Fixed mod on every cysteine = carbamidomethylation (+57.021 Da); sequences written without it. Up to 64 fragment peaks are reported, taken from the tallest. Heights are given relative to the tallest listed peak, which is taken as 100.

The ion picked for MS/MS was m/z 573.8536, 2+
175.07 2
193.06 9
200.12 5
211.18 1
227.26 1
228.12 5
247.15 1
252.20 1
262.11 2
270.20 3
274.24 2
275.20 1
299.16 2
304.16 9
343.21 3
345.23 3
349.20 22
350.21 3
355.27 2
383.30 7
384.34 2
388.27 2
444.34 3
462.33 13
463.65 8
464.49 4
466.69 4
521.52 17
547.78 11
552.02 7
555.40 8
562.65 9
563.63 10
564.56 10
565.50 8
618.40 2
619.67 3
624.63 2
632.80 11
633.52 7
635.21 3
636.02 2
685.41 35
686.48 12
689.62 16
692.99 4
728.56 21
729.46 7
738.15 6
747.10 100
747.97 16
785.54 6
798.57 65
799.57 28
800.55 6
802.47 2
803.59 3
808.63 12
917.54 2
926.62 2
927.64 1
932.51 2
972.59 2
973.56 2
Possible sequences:
  TIKRSVISSR: 45%
  TIKRSVLSSR: 45%
The sequence fits with Ile and with Leu.
Peak labels, assuming the first:
798.57 b7
685.41 b6
799.57 b7+i
349.20 y3
462.33 y4
686.48 b6+i
350.21 y3+i
444.34 y4-H2O
343.21 b3
972.59 b9
932.51 y8
973.56 b9+i

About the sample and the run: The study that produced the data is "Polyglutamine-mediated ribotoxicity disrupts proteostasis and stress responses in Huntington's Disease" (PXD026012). The study's record names Homo sapiens and Mus musculus. Digestion enzyme: trypsin. The fragment scans are low resolution (about ±0.5 m/z).